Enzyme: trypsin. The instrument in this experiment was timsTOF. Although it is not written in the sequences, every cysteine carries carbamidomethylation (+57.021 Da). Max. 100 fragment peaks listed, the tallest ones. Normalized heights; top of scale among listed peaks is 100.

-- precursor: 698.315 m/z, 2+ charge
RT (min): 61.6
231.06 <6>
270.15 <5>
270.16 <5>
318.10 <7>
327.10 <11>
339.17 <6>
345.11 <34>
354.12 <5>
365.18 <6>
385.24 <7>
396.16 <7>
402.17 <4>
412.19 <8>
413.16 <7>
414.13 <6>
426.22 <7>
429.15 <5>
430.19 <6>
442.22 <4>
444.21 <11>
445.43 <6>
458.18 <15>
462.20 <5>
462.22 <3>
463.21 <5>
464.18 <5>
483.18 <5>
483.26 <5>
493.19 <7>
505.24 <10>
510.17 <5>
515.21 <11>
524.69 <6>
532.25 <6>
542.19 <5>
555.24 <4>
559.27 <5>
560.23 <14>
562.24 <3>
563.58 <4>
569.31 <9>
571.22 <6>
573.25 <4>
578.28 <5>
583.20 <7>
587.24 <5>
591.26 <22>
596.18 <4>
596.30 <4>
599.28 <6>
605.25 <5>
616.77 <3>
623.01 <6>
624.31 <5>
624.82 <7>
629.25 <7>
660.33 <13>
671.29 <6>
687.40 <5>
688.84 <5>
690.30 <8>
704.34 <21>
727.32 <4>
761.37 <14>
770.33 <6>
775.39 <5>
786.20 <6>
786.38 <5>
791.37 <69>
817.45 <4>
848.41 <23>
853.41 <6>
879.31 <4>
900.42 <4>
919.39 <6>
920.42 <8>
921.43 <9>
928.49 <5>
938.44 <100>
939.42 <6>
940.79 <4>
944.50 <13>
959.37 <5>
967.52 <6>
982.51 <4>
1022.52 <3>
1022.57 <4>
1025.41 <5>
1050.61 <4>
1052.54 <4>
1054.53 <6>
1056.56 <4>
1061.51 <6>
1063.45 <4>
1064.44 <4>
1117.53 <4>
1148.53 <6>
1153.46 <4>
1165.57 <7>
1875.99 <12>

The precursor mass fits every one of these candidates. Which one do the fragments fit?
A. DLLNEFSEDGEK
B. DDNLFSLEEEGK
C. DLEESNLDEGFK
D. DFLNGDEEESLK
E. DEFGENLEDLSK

Chosen: B (DDNLFSLEEEGK). Compare the matched b and y ions: 1 for A, 11 for B, 0 for C, 0 for D and 0 for E.

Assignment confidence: confident
Identified fragments:
mz,ion
231.06,b2
327.10,b3-H2O
345.11,b3
430.19,a4
444.21,y4-H2O
458.18,b4
462.22,y4
573.25,y5-H2O
587.24,b5-H2O
591.26,y5
605.25,b5
704.34,y6
791.37,y7
920.42,y8-H2O
921.43,y8-NH3
938.44,y8
1063.45,b9
1148.53,y10-NH3
1165.57,y10